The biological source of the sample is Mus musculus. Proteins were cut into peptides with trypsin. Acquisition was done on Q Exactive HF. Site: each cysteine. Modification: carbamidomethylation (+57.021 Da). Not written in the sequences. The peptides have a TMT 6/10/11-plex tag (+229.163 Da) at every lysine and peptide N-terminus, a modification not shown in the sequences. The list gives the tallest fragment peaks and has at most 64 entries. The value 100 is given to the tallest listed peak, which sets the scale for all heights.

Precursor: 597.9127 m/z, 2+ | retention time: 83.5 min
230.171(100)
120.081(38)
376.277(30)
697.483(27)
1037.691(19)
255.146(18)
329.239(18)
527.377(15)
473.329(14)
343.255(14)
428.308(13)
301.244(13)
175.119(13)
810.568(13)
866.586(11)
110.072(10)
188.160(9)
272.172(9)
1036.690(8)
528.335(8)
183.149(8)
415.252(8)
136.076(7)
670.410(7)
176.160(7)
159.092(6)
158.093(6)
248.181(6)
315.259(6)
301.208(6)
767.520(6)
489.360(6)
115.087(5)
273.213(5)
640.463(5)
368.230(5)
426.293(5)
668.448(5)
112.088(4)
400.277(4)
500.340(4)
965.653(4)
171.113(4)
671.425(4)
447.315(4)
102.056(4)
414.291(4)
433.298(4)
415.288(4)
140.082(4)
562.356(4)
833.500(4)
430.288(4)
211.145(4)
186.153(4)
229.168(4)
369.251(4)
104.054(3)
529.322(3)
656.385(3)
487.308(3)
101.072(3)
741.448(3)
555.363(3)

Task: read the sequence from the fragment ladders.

The precursor is at m/z 597.9127, its charge is 2+, and its neutral mass is 1193.811 Da.

y series read C-terminus first; origin at water plus a proton (19.018):
y1 175.119: +156.101 = R
y2 272.172: +97.053 = P
y? 555.363: +283.191 = a gap, left open
y? 668.448: +113.085 = L/I
y? 767.520: +99.072 = V
y? 866.586: +99.066 = V
The whole peptide (MH+) lies 328.23 above the last y ion, matching V with the terminal +229.16

Reading the b ions from the N-terminus, with a proton (1.007) as the start:
b1 329.239: +328.232 = V with the terminal +229.16
b2 428.308: +99.069 = V
b3 527.377: +99.069 = V
b4 640.463: +113.086 = L/I
b5 697.483: +57.020 = G
b6 810.568: +113.085 = L/I
Last b ion to MH+ minus water: 366.24 = a gap, left open

Joining the ladders at b 810.568 and y 272.172: 113.09 = L/I

The assignment is VVVLGLLPR, and calculation gives its mass as 1193.806 Da. The ladders do not distinguish L from I.

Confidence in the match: near certain, 99%
Peak identities: cleaved tag at 230.171 | b5 at 697.483 | y2-NH3 at 255.146 | b1 at 329.239 | b3 at 527.377 | b2 at 428.308 | a1 at 301.244 | y1 at 175.119 | b6 at 810.568 | y8 at 866.586 | y2 at 272.172 | y1-NH3 at 158.093 | y7 at 767.520 | b4 at 640.463 | y3-NH3 at 368.230 | y6 at 668.448 | Imm-R-NH3 at 112.088 | VVLG internal at 369.251 | y5 at 555.363